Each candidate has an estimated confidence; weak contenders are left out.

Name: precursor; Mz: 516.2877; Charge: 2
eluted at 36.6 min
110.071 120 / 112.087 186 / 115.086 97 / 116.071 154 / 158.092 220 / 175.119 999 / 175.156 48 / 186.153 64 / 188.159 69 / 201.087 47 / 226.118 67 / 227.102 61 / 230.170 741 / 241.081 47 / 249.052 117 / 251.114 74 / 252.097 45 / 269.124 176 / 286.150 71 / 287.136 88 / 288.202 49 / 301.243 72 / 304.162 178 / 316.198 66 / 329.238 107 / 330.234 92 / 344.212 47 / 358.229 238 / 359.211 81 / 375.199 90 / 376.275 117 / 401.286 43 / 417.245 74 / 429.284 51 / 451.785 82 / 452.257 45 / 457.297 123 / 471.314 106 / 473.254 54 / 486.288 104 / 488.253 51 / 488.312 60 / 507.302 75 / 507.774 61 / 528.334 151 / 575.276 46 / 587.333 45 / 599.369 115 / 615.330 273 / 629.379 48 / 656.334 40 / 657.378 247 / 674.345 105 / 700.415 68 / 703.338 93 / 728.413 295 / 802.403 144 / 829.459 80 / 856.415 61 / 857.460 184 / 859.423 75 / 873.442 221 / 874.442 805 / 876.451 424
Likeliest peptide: (tmt)-VQAEAER
Match probability: 99%
PTMs: a TMT 6/10/11-plex tag on the N-terminus
Elemental formula: C40[13C]4H75N12[15N]O15
Matched intensity: 46%
Backbone bonds with an ion: 6 of 6
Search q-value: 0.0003
Protein's organism: Homo sapiens
Neutral mass: 1030.561 Da
Residues whose order the peaks leave open: none
Annotated peaks: 175.119 y1, 304.162 y2, 375.199 y3, 575.276 y5, 703.338 y6, 329.238 b1, 457.297 b2, 528.334 b3, 657.378 b4, 728.413 b5, 857.460 b6, 158.092 y1-17, 286.150 y2-18, 287.136 y2-17, 301.243 a1, 629.379 a4, 700.415 a5, 829.459 a6, 507.774 precursor-17(2+), 112.087 imm R-17, 230.170 intact tag

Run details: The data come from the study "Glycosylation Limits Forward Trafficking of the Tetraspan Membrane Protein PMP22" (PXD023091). Species: Homo sapiens. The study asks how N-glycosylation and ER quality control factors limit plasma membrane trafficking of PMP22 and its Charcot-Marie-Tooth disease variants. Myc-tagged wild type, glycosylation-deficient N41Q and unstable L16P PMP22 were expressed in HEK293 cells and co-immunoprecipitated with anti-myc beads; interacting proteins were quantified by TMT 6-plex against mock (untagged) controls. Sample details: strain: HEK293; material: cell lysate; treatment: anti-myc co-immunoprecipitation (PMP22 bait); extract: anti-myc immunoprecipitate; method: TMT 6-plex, MudPIT LC-MS/MS. The protease used was trypsin. Fragmentation technique: HCD.